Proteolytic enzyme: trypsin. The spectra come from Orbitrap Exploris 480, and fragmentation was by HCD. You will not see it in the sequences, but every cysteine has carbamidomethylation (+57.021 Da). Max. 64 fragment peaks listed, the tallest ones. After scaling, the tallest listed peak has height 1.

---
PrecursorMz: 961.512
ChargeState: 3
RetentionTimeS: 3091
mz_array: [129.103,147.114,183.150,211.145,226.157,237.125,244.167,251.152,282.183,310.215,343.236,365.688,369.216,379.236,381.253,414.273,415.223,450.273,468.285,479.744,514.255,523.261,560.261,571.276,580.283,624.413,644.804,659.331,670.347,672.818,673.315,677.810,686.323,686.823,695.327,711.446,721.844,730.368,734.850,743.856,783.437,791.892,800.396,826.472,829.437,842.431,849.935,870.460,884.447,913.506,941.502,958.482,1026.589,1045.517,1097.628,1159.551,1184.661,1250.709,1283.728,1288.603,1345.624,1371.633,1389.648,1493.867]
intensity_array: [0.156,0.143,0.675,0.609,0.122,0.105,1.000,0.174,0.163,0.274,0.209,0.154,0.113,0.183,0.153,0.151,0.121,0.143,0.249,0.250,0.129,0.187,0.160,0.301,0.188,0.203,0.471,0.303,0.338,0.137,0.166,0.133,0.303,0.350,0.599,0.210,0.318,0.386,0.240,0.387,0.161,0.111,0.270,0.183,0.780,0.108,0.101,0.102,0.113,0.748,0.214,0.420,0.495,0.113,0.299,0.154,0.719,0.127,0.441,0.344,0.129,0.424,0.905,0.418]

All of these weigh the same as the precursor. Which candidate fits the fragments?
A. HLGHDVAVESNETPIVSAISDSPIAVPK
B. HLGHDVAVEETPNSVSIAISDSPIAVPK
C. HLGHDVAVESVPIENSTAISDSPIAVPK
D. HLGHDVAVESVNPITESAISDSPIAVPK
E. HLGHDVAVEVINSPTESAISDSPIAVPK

A; HLGHDVAVESNETPIVSAISDSPIAVPK. Counting the matched b and y ions gives 33 for A, 20 for B, 21 for C, 23 for D and 21 for E.

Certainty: 0.90
Peak labels:
y1-H2O	129.103
y1	147.114
internal-PI-CO	183.150
internal-PI	211.145
y2-H2O	226.157
y2	244.167
b2	251.152
internal-PIA	282.183
internal-PIV	310.215
y3	343.236
b7²⁺	365.688
internal-SPIA	369.216
internal-PIAV	381.253
y4	414.273
b8²⁺	415.223
internal-PIVSA	468.285
b9²⁺	479.744
b10-H2O²⁺	514.255
b10²⁺	523.261
b5	560.261
b11-H2O²⁺	571.276
b11²⁺	580.283
y6	624.413
b12²⁺	644.804
b6	659.331
b13-H2O²⁺	686.323
b13-H2O²⁺+i	686.823
b13²⁺	695.327
y7	711.446
b7	730.368
b14-H2O²⁺	734.850
b14²⁺	743.856
b15-NH3²⁺	791.892
b15²⁺	800.396
y8	826.472
b8	829.437
b16²⁺	849.935
b17-H2O²⁺	884.447
y9	913.506
b9	958.482
y10	1026.589
b10	1045.517
y11	1097.628
b11	1159.551
y12	1184.661
y13	1283.728
b12	1288.603
b13-H2O	1371.633
b13	1389.648
y15	1493.867